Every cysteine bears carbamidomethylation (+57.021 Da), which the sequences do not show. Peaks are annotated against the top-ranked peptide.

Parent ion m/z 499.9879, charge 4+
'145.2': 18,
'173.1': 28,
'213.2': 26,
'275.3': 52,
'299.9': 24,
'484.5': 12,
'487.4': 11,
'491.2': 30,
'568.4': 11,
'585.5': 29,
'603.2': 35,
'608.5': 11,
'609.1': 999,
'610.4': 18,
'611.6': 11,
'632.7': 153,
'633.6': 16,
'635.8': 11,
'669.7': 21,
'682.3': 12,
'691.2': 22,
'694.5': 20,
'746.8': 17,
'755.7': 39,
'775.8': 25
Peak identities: y2+ (275.3) | y15+++ (585.5) | y16+++ (609.1) | y17+++ (632.7) | b2+ (173.1)
Best hit: TAANDHVEDVTVEEPDKK
Reliability: highly likely, 90%
Not ruled out: n/a
Modifications: none; Elemental formula: C83H133N23O34; Theoretical neutral mass: 1995.9385 Da; Error: -8.0 ppm; Explained intensity: 76%; Backbone bonds with an ion: 4 of 17; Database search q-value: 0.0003; Neutral mass: 1995.922 Da

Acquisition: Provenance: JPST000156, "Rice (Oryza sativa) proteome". The sample derives from Oryza sativa. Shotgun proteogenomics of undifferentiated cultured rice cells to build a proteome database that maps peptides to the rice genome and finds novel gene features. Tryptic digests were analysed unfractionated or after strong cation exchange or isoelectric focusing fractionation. Conditions of this sample: material: undifferentiated cultured cells; extract: tryptic digest; fraction: IEF fraction 1. Digestion was done with trypsin. What were the spectra measured on? LTQ Orbitrap. Expect fragment mass errors of up to 0.5 m/z.